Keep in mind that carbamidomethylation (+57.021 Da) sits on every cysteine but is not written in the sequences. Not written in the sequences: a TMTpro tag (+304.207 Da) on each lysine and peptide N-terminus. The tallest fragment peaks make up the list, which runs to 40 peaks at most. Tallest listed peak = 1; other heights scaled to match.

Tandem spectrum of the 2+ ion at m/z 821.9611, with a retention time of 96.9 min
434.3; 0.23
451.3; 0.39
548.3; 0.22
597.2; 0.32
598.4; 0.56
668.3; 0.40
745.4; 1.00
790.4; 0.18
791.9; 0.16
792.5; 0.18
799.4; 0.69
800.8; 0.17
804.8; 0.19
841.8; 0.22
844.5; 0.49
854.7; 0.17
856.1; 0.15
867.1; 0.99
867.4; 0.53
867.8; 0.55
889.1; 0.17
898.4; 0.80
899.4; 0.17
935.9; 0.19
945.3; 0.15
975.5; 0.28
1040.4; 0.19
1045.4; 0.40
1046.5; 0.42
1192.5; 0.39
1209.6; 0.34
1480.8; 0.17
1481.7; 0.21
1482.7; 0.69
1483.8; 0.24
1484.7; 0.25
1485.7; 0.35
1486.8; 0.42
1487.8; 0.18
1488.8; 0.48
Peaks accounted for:
y1+ +K	451.3
y2+ +F	598.4
y3+ +F	745.4
y4+ +V	844.5
y5+ +M	975.5
y6+ +A	1046.5
y7+ +Y	1209.6
b2+ +EY	597.2
b3+ +A	668.3
b4+ +M	799.4
b5+ +V	898.4
b6+ +F	1045.4
b7+ +F	1192.5
b1+ or y1-NH3+	434.3
b5+ iso1	899.4
Sequences that fit:
1. EYAMVFFK (firm, 99%)
PTMs: only the fixed ones | Molecular formula: C67[13C]14H121N11[15N]4O18S | Calculated monoisotopic mass: 1641.9086 Da | Mass error: -0.6 ppm | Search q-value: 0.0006 | Protein: Lipocalin 2 (LCN2, H9H4D4) | Observed mass: 1641.908 Da

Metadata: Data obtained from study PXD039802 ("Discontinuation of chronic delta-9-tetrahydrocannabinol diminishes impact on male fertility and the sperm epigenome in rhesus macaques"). The sample originates from Macaca mulatta. Adult male rhesus macaques consumed daily THC edibles with stepwise dose increases, then stopped THC; each animal served as its own control. Seminal fluid was sampled before THC, at moderate and heavy THC doses, and after discontinuation, and compared by TMT quantitative proteomics. The sample: run type: fraction series; material: seminal fluid; mixed conditions: pre-THC, moderate THC, heavy THC and post-discontinuation samples plus pooled reference. Protease used: trypsin. Acquisition instrument: Orbitrap Fusion. The fragment scans are low resolution (about ±0.5 m/z).